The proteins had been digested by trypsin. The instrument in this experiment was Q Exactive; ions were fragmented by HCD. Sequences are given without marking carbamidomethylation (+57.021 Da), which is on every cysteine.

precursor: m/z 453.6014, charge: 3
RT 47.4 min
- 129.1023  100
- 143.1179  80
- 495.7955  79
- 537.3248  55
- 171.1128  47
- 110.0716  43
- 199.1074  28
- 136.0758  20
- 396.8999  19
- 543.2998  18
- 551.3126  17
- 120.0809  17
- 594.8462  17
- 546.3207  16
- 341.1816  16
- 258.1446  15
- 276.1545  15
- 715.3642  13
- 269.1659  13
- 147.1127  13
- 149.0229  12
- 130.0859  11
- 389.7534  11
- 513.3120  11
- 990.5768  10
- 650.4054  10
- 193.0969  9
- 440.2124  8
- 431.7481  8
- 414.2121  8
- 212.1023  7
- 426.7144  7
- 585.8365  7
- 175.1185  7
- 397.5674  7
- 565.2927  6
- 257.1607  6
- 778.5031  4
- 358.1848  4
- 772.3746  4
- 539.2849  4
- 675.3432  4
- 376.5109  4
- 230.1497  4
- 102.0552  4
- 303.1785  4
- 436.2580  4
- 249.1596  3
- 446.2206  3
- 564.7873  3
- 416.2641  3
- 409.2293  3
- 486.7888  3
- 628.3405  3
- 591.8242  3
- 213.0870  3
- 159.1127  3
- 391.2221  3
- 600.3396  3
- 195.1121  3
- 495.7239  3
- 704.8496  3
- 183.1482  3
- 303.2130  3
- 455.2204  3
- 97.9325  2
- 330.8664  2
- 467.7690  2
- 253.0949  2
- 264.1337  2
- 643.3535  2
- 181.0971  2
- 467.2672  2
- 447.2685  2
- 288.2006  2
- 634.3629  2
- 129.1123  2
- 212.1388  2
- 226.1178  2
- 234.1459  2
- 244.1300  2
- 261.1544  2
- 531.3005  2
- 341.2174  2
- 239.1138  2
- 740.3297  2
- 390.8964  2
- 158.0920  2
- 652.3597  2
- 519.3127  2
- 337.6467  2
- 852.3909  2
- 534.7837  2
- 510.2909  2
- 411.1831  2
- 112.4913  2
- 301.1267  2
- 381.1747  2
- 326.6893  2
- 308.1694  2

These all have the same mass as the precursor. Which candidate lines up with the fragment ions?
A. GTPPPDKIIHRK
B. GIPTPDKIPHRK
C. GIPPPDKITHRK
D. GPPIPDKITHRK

GIPTPDKIPHRK, option B. Matched b and y fragment ions: 2 for A, 13 for B, 5 for C and 2 for D.

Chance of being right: 0.99
Matched peaks: imm(H) = 110.0716 | y1-H2O = 129.1023 | imm(R) = 129.1123 | y1-NH3 = 130.0859 | a2 = 143.1179 | y1 = 147.1127 | b2 = 171.1128 | internal PT-H2O = 181.0971 | internal PT = 199.1074 | internal PD = 213.0870 | internal DK = 244.1300 | y4^2+ = 269.1659 | y2 = 303.2130 | internal PDK = 341.1816 | y6^2+ = 389.7534 | internal PHR = 391.2221 | y10^3+ = 396.8999 | y7^2+ = 447.2685 | y8-H2O^2+ = 486.7888 | y8^2+ = 495.7955 | y4-H2O = 519.3127 | y4 = 537.3248 | internal PTPDK = 539.2849 | y9^2+ = 546.3207 | y10-H2O^2+ = 585.8365 | y10^2+ = 594.8462 | y5 = 650.4054 | y6 = 778.5031 | y8 = 990.5768